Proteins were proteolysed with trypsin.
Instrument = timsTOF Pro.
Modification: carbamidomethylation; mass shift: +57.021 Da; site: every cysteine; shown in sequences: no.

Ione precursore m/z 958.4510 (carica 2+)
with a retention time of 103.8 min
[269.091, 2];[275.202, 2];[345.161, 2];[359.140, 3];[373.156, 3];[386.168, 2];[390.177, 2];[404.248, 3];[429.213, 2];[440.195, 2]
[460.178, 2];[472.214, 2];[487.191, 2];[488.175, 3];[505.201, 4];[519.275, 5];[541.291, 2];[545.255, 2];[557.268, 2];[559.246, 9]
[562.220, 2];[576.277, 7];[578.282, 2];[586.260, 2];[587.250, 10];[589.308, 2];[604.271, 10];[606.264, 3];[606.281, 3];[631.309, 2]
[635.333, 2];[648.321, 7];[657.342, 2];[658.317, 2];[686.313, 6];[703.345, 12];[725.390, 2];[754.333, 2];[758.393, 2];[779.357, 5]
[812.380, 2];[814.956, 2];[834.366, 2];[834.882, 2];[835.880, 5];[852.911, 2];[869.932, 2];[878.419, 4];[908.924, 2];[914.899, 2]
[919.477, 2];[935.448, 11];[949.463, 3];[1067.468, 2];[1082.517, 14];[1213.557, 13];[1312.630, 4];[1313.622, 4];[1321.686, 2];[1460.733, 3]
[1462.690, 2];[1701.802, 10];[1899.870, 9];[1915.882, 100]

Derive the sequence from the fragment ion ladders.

A precursor at m/z 958.4510 with charge 2+ means a neutral mass of 1914.887 Da.

y series from the C-terminal end, starting value H2O + H+ (19.018):
y2 275.202: +256.184 = maybe K + K
y3 404.248: +129.046 = E
y4 519.275: +115.027 = D
y5 648.321: +129.046 = E
y6 779.357: +131.036 = M
y7 878.419: +99.062 = V
y8 935.448: +57.029 = G
y9 1082.517: +147.069 = F
y10 1213.557: +131.040 = M
y11 1312.630: +99.073 = V
y ion 1701.802: +389.172 = a gap of unknown composition
End of the y ladder to MH+: 214.09 = a gap that may be D + V (this step gives no order)

b series, read from the N-terminus, starting from a proton (1.007):
b ion 386.168: +385.161 = a gap of unknown composition
b ion 604.271: +218.103 = a gap that may be A + F (this step gives no order)
b ion 703.345: +99.074 = V
b ion 834.366: +131.021 = M

Joining the ladders at b 386.168 and y 1701.802: 171.07 = a gap that may be G + N (this step gives no order)

Putting the steps together: [214.09][171.07][218.103]VMFGVMEDE[256.184]. This is not a full sequence.

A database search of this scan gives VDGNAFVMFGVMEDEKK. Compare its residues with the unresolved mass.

Gap 214.09 -> VD (214.095)
Gap 171.07 -> GN (171.064)
Gap 218.103 -> AF (218.106)
Gap 256.184 -> KK (256.190)
Calculated mass 1914.886 Da; observed 1914.887 Da.

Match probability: 0.99
Matched peaks:
ion	m/z
y2	275.202
y3	404.248
y4	519.275
y5	648.321
y6	779.357
y7	878.419
y8	935.448
y9	1082.517
y10	1213.557
y11	1312.630
y15	1701.802
y16^2+	908.924
b4	386.168
b6	604.271
b7	703.345
b8	834.366
b6-H2O	586.260
b6-NH3	587.250
b7-NH3	686.313
a6	576.277
parent-H2O^2+	949.463
parent	1915.882
int. GNAF	390.177
y11 iso1	1313.622